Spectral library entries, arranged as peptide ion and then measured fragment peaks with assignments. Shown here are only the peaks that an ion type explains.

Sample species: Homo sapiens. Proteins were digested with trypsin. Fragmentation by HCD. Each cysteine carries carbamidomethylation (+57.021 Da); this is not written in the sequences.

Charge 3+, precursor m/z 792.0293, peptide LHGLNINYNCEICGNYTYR
175.119  1233 (y1)
250.119  432 (internal NY-CO)
251.151  1208 (b2)
275.082  457 (internal NC)
278.114  864 (internal NY)
290.081  839 (internal CE)
308.171  658 (b3)
338.183  864 (y2)
404.124  450 (internal NCE)
421.256  479 (b4)
439.230  1266 (y3)
467.199  560 (y7++)
535.301  1367 (b5)
600.287  571 (b10++)
602.293  1037 (y4)
620.389  440 (a6)
648.384  1942 (b6)
716.337  847 (y5)
762.428  2476 (b7)
773.359  5347 (y6)
916.358  781 (y7-NH3)
925.493  1530 (b8)
933.390  10000 (y7)
1039.534  1087 (b9)
1046.476  4280 (y8)
1175.516  1930 (y9)
1311.589  562 (b11-NH3)
1328.607  1437 (b11)
1335.550  1209 (y10)
1449.596  502 (y11)
Assignment confidence: confident, 99%

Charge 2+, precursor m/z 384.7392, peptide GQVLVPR
70.066  6675 (imm(P))
72.082  3013 (imm(V))
84.045  2312 (imm(Q-NH3))
86.097  10000 (imm(L/I))
101.072  1658 (imm(Q))
112.088  700 (imm(R-NH3))
158.093  723 (a2)
169.061  1881 (b2-NH3)
175.120  3735 (y1)
186.088  3743 (b2)
255.146  914 (y2-NH3)
272.173  1373 (y2)
285.156  646 (b3)
371.241  948 (y3)
484.325  2339 (y4)
583.394  2015 (y5)
Assignment confidence: confident, 98%

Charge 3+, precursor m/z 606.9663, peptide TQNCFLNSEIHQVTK
129.103  9914 (y1-H2O)
130.087  6309 (y1-NH3)
147.113  10000 (y1)
230.114  6453 (b2)
248.162  2396 (y2)
475.289  1819 (y4)
612.349  4266 (y5)
725.433  2314 (y6)
795.392  2031 (y13++)
941.514  2711 (y8)
1055.550  3871 (y9)
1168.644  1825 (y10)
Assignment confidence: confident, 99%